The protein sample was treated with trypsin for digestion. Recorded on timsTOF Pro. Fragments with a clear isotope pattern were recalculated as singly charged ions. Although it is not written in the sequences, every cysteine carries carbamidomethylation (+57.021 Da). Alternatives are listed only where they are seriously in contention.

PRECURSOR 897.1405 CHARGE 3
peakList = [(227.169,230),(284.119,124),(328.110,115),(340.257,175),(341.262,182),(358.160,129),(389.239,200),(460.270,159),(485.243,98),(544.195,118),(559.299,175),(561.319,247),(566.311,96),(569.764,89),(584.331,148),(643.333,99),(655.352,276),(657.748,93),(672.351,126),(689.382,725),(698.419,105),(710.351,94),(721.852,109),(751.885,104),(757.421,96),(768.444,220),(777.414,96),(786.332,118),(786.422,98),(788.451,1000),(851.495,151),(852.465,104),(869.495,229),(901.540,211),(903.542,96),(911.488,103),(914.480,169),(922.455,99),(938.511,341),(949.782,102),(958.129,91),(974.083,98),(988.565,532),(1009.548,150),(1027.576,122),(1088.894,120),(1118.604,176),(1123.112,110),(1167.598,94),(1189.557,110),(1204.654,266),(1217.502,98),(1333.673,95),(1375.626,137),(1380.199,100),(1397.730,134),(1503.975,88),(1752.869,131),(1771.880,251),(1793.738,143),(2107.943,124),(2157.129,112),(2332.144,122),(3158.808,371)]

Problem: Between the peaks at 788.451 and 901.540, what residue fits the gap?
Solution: gap=113.089; residue=leucine or isoleucine (L/I); residue mass=113.084

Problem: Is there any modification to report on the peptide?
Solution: Negative.

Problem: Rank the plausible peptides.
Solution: ILILDEATSALDTESESLVQTALEK, 0.99

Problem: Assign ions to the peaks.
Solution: 788.451 (y7), 689.382 (y6), 988.565 (y9), 938.511 (b9-H2O), 1204.654 (y11), 561.319 (y5), 869.495 (b8), 768.444 (b7), 901.540 (y8), 389.239 (y3), 559.299 (y10++), 340.257 (b3), 460.270 (y4), 851.495 (b8-H2O), 1009.548 (b10-H2O), 358.160 (LDE internal), 672.351 (y6-NH3), 2332.144 (y22-H2O), 1027.576 (b10), 1333.673 (y12)